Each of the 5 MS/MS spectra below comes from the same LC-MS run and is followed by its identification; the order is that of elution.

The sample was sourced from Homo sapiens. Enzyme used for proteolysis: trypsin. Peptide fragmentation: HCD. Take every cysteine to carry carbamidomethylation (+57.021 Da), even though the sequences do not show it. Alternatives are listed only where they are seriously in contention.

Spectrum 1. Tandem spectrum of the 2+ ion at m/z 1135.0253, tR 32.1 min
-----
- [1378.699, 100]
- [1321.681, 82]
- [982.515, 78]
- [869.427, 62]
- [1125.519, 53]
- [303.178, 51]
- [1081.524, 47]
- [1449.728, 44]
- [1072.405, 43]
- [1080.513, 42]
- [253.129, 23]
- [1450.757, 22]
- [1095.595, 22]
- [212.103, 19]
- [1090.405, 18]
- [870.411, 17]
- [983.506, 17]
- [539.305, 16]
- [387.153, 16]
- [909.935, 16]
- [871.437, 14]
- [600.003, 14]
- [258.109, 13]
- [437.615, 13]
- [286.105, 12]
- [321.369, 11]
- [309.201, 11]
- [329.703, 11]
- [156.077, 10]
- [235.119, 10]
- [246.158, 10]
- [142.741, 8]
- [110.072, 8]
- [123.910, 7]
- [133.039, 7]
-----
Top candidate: DSTEQEEAGPEILSNEHVGAR at M+1
P(correct): 90%
PTMs: none; Cleavages seen: 9 of 20; From protein: Zinc finger E-box-binding homeobox 1 (ZEB1, P37275); Position in protein: 994-1014; Organism: Homo sapiens
Assigned peaks: 110.072: immonium H | 246.158: y2+ | 258.109: EQ internal | 286.105: b3-H2O+ | 303.178: y3+ | 387.153: EQE internal | 539.305: y5+ | 869.427: y8+ | 909.935: y17-NH3++ | 982.515: y9+ | 1095.595: y10+ | 1125.519: prec-H2O++ | 1321.681: y12+ | 1378.699: y13+ | 1449.728: y14+

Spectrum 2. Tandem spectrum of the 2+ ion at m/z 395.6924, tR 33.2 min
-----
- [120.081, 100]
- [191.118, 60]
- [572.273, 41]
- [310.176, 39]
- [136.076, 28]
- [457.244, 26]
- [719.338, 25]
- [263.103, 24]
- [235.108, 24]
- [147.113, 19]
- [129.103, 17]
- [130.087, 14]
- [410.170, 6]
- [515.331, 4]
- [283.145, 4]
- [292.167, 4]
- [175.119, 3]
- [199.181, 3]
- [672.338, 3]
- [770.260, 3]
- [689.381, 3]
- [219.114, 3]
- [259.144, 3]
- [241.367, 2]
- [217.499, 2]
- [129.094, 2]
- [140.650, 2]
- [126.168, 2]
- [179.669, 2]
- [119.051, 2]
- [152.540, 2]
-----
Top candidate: AFDFYK
P(correct): 99%
PTMs: none; Error: +0.6 ppm; Cleavages seen: 5 of 5; From protein: Retinoblastoma-associated protein (RB1, P06400); Position in protein: 525-530; Organism: Homo sapiens
Assigned peaks: 120.081: immonium F | 129.103: y1-H2O+ | 130.087: y1-NH3+ | 136.076: immonium Y | 147.113: y1+ | 191.118: a2+ | 219.114: b2+ | 235.108: FD-CO internal | 263.103: FD internal | 292.167: y2-H2O+ | 310.176: y2+ | 410.170: FDF internal | 457.244: y3+ | 572.273: y4+ | 719.338: y5+

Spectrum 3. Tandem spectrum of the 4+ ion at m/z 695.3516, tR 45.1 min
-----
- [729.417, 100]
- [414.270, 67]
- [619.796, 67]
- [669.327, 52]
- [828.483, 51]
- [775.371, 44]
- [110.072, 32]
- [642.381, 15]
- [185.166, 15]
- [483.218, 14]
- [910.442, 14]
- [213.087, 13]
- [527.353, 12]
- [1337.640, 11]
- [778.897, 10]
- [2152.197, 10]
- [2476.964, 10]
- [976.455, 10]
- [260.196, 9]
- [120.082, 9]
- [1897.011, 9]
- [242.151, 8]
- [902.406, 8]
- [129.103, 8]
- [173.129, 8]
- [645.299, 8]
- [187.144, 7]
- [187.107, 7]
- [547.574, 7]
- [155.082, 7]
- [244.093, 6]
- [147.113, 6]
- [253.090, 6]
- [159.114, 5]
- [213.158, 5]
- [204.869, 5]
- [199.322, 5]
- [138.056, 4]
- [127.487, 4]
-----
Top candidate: SVEHAKPTAAMDVPDVGNMVSDLPGLK
P(correct): 99%
PTMs: none; Error: +1.6 ppm; Cleavages seen: 13 of 26; From protein: Uncharacterized protein C15orf39 (C15orf39, Q6ZRI6); Position in protein: 593-619; Organism: Homo sapiens
Assigned peaks: 110.072: immonium H | 129.103: y1-H2O+ | 147.113: y1+ | 155.082: PG internal | 159.114: y3++ | 187.107: b2+ | 213.087: PD internal | 260.196: y2+ | 414.270: y4+ | 483.218: PDVGN internal | 527.353: y5+ | 619.796: b12++ | 642.381: y6+ | 669.327: b13++ | 729.417: y7+ | 775.371: b15++ | 828.483: y8+ | 910.442: b18++ | 1337.640: b13+

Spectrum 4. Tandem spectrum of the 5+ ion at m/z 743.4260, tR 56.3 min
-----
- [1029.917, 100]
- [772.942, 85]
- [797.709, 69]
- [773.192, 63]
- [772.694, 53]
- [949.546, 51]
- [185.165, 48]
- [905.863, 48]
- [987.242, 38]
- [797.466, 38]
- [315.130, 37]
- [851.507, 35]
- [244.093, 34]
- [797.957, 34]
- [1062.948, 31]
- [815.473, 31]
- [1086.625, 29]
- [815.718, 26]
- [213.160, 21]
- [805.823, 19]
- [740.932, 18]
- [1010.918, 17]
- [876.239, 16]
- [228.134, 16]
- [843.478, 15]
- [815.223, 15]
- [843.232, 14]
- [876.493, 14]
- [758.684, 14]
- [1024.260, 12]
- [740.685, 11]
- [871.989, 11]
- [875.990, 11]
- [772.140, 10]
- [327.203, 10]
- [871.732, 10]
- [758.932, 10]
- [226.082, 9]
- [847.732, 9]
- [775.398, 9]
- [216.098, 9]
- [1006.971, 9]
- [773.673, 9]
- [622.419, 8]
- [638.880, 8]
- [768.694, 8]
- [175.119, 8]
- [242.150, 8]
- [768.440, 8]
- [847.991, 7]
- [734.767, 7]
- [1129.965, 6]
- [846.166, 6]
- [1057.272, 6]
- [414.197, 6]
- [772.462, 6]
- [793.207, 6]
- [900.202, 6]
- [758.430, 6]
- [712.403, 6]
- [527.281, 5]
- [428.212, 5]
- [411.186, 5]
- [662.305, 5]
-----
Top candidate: VLNEAVGALMYHTITLTREDLEKFKALRIIVR
P(correct): 90%
PTMs: none; Error: +2.0 ppm; Cleavages seen: 14 of 31; From protein: C-terminal-binding protein 1 (CTBP1, Q13363); Position in protein: 66-97; Organism: Homo sapiens
Assigned peaks: 175.119: y1+ | 185.165: a2+ | 213.160: b2+ | 228.134: AVG internal | 242.150: GAL internal | 315.130: NEA internal | 327.203: b3+ | 414.197: NEAV internal | 428.212: LNEA internal | 527.281: b5+ | 622.419: y10++ | 772.140: y19+++ | 805.823: y20+++ | 851.507: y21+++ | 905.863: y22+++ | 949.546: y23+++ | 987.242: y24+++ | 1010.918: y25+++ | 1029.917: y26+++ | 1062.948: y27+++ | 1086.625: y28+++

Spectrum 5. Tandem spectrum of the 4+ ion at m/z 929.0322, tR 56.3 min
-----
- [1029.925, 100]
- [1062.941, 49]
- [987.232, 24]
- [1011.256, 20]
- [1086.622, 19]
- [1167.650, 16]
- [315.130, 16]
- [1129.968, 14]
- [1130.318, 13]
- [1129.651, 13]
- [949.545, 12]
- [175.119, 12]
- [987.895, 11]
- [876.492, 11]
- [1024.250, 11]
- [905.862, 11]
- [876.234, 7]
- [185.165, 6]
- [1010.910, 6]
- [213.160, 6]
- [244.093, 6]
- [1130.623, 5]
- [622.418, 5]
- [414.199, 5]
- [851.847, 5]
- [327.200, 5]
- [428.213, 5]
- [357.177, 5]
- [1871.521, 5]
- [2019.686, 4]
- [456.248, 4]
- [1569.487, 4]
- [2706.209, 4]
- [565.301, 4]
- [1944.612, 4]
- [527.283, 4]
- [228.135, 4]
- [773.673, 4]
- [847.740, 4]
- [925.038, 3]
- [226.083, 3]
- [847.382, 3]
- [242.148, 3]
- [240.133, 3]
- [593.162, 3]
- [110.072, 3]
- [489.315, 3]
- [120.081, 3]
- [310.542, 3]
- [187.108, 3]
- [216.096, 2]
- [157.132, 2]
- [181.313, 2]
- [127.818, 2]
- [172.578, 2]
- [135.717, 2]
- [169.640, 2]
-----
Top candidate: VLNEAVGALMYHTITLTREDLEKFKALRIIVR
P(correct): 90%
PTMs: none; Error: +3.6 ppm; Cleavages seen: 11 of 31; From protein: C-terminal-binding protein 1 (CTBP1, Q13363); Position in protein: 66-97; Organism: Homo sapiens
Assigned peaks: 110.072: immonium H | 120.081: immonium F | 175.119: y1+ | 185.165: a2+ | 213.160: b2+ | 216.096: NE-CO internal | 226.083: NE-H2O internal | 228.135: LN internal | 242.148: GAL internal | 244.093: NE internal | 315.130: NEA internal | 327.200: b3+ | 357.177: LNE internal | 414.199: NEAV internal | 428.213: LNEA internal | 456.248: b4+ | 527.283: b5+ | 622.418: y10++ | 905.862: y22+++ | 949.545: y23+++ | 987.232: y24+++ | 1010.910: y25+++ | 1029.925: y26+++ | 1062.941: y27+++ | 1086.622: y28+++ | 1129.651: y29+++ | 1167.650: y30+++